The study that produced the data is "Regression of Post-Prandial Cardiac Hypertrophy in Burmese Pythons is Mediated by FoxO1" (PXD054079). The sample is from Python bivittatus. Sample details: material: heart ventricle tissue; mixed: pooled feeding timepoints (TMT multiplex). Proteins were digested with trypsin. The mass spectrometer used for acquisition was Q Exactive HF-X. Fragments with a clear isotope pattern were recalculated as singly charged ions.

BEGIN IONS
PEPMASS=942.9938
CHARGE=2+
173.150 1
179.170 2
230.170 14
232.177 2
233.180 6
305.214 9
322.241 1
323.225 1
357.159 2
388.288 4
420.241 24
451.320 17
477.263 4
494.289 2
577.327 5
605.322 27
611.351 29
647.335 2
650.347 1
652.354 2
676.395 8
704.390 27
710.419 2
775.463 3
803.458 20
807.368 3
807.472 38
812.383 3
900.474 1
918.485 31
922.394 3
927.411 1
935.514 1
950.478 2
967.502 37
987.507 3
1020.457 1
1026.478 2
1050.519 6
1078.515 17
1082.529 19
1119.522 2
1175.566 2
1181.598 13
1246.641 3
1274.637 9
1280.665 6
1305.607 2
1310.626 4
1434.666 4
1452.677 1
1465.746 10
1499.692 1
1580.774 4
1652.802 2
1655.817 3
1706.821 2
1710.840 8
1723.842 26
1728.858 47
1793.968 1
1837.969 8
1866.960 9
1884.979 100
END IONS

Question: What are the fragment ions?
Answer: 305.214 is intact tag | 357.159 is internal-C[+57.0215]PV | 420.241 is b1 | 451.320 is y1 | 477.263 is b2 | 577.327 is a3 | 605.322 is b3 | 611.351 is y2 | 676.395 is a4 | 704.390 is b4 | 710.419 is y3 | 775.463 is a5 | 803.458 is b5 | 807.472 is y4 | 900.474 is b6-H2O | 918.485 is b6 | 950.478 is y5-NH3 | 967.502 is y5 | 1050.519 is a7 | 1078.515 is b7 | 1082.529 is y6 | 1175.566 is b8 | 1181.598 is y7 | 1246.641 is a9 | 1274.637 is b9 | 1280.665 is y8 | 1434.666 is b10 | 1465.746 is y10 | 1884.979 is p

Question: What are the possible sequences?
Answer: [+304.2071]-DGQVVDC[+57.0215]PVC[+57.0215]K[+304.2071] (confidence 99%)

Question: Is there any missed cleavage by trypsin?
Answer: No missed cleavages.

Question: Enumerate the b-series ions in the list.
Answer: b1, b2, b3, b4, b5, b6, b7, b8, b9 and b10.

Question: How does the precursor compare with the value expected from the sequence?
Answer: Theory gives m/z 942.9938; the error is then 0.0 ppm.